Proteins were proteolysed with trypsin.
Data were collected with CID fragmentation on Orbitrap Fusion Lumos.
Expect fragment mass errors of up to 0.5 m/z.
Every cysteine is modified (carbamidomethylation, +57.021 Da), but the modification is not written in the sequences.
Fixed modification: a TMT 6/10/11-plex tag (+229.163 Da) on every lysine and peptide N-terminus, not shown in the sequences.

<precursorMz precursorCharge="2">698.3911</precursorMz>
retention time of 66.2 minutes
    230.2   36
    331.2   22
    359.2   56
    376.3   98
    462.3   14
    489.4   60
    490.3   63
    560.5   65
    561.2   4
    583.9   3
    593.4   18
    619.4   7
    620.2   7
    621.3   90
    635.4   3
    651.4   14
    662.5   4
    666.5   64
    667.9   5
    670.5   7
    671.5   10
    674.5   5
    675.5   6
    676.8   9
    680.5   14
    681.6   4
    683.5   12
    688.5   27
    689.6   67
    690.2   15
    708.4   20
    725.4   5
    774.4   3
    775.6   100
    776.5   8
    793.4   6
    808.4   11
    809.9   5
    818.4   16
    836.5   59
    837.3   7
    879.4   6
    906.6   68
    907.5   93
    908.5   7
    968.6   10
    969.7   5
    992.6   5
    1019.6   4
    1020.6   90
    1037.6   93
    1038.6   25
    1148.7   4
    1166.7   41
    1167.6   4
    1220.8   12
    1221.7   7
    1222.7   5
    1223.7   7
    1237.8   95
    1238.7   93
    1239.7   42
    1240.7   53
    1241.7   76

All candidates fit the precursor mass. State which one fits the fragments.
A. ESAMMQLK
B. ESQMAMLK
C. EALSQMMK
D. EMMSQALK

Answer: D

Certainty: very strong
Peak annotations:
376.3  y1+ +K
489.4  y2+ +L
560.5  y3+ +A
688.5  y4+ +Q
775.6  y5+ +S
906.6  y6+ +M
1037.6  y7+ +M
359.2  b1+ +E
490.3  b2+ +M
621.3  b3+ +M
708.4  b4+ +S
836.5  b5+ +Q
907.5  b6+ +A
1020.6  b7+ +L
670.5  y4-H2O+
671.5  y4-NH3+
1019.6  y7-H2O+
818.4  b5-H2O+
331.2  a1+
462.3  a2+
593.4  a3+
680.5  a4+
808.4  a5+
879.4  a6+
992.6  a7+
689.6  parent-H2O++
776.5  y5+ M+1
837.3  b5+ M+1
908.5  b6+ M+1
1038.6  y7+ M+1